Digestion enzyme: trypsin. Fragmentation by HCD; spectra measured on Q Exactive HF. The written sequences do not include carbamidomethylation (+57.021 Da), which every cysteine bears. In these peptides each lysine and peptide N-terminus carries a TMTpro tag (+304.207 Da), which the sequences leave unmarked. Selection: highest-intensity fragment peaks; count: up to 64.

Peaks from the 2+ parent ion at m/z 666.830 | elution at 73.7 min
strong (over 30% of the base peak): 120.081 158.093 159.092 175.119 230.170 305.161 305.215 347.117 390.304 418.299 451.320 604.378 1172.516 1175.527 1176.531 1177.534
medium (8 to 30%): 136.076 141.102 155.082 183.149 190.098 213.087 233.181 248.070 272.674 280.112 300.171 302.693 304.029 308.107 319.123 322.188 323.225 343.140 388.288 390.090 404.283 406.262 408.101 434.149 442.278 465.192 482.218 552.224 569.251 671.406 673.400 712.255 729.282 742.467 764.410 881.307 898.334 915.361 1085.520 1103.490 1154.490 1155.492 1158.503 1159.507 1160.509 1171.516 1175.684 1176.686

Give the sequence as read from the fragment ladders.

The precursor has m/z 666.830 and charge 2+, which gives a neutral mass of 1331.645 Da.

y series, C-terminal residue first, counted from water plus a proton (19.018):
y1 175.119: +156.101 = R
y2 322.188: +147.069 = F
y3 482.218: +160.030 = C(+57.02)
y4 569.251: +87.033 = S
y5 729.282: +160.031 = C(+57.02)
y6 915.361: +186.079 = W
From: last y ion; to: whole peptide (MH+); difference: 417.29 = L/I with the terminal +304.21

b ladder, read from the N-terminal end, beginning with a proton (1.007):
b1 418.299: +417.292 = L/I with the terminal +304.21
b2 604.378: +186.079 = W
b3 764.410: +160.032 = C(+57.02)

The matched sequence, LWCSCFR, has a theoretical mass of 1331.644 Da. Caveat: nothing in these steps tells L from I.

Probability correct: 99%
Ion assignments: 175.119 y(1) +R, 322.188 y(2) +F, 482.218 y(3) +C, 569.251 y(4) +S, 729.282 y(5) +C, 915.361 y(6) +W, 418.299 b(1) +L, 604.378 b(2) +W, 764.410 b(3) +C, 158.093 y(1)-NH3, 305.161 y(2)-NH3, 465.192 y(3)-NH3, 552.224 y(4)-NH3, 712.255 y(5)-NH3, 898.334 y(6)-NH3, 390.304 a(1), 390.090 internal CSC-H2O, 408.101 internal CSC, 434.149 internal WCS, 120.081 Imm-F, 159.092 Imm-W, 305.215 tag ion